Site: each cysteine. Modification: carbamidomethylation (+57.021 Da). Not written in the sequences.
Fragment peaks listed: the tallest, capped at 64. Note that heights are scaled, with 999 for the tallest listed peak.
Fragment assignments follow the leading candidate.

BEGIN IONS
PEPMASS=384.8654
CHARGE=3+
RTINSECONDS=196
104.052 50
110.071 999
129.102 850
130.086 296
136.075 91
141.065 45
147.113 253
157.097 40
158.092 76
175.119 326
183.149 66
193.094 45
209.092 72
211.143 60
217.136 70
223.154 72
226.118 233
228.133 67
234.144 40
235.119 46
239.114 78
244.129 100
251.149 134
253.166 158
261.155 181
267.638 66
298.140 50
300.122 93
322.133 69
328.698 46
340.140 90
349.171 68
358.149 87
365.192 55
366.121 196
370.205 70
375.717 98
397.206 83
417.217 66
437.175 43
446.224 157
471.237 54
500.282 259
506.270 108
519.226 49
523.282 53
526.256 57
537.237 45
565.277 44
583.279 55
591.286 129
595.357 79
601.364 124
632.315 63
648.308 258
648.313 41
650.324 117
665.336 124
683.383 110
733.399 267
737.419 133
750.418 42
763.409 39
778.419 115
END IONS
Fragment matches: Imm-H (110.071), a2 (129.102), y1-NH3 (130.086), Imm-Y (136.075), y1 (147.113), b2 (157.097), y2-H2O (244.129), y3 (349.171), internal-GYH (358.149), y7++ (417.217), internal-HPSD (437.175), y4 (446.224), internal-GYHL (471.237), y5-H2O (565.277), y5 (583.279)
Best candidate: VGYHLHPSDK - secure, 99%
Modifications: none
Theoretical neutral mass: 1151.5724 Da
Cleavages seen: 6 of 9
Observed mass: 1151.574 Da
Order taken from the database: V1-G2, H4-L5, S8-D9

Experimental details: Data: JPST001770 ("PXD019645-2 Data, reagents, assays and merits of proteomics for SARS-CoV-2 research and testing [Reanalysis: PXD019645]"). For digestion, trypsin was used. Spectra were acquired on Orbitrap Fusion Lumos.